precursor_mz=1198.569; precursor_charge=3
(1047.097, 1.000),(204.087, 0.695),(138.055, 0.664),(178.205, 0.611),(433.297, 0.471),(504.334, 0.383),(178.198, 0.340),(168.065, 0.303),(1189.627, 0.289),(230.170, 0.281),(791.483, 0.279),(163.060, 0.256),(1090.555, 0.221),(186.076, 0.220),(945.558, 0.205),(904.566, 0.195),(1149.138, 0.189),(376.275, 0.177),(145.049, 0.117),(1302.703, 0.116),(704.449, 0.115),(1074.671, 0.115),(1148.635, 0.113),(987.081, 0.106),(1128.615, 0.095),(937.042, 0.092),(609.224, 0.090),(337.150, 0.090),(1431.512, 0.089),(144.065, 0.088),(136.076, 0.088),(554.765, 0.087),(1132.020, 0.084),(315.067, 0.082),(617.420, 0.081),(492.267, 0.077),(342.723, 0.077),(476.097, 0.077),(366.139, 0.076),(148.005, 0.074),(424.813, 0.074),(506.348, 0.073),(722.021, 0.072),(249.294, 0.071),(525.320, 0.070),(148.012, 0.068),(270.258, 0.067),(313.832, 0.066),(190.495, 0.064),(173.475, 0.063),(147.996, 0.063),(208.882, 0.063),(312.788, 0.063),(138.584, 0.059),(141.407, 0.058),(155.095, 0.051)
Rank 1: (+229.16)-QSN(+1702.58)GSIAVISSLAGK(+229.16) at M+1, 0.90
Modified residues: a TMT 6/10/11-plex tag on the N-terminus, an N-glycan of composition HexNAc2Hex8 on N3 and a TMT 6/10/11-plex tag on K15
Share of listed intensity explained: 57%
Bond coverage: 8 of 14
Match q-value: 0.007
Source protein: 11-beta-hydroxysteroid dehydrogenase 1 (Hsd11b1, P50172)
Species: Mus musculus
Observed mass: 3592.685 Da (M+1 peak)
Order taken from the database: Q1-I6, A7-V8
Peak identities:
ion	m/z
y1	376.28
y2	433.30
y3	504.33
y4	617.42
y5	704.45
y6	791.48
y7	904.57
y9	1074.67
ox HexNAc fragment	138.06
ox HexNAc fragment	144.07
ox HexNAc-2H2O	168.07
ox HexNAc-H2O	186.08
ox HexNAc	204.09
ox HexHexNAc	366.14
Y0++	945.56
Y1++	1047.10
Y2++	1148.64
intact tag	230.17
Y2++ 13C	1149.14

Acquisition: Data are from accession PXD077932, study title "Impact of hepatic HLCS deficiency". Sample organism: Mus musculus. Sample details: run type: fraction series; material: liver; genotype: Hlcs floxed; time: 24 h fasted; tmt mix: eGFP-injected control and iCre-injected Hlcs liver knockout; fraction: 8. Protein cleavage by trypsin. Instrument: Orbitrap Fusion Lumos, HCD.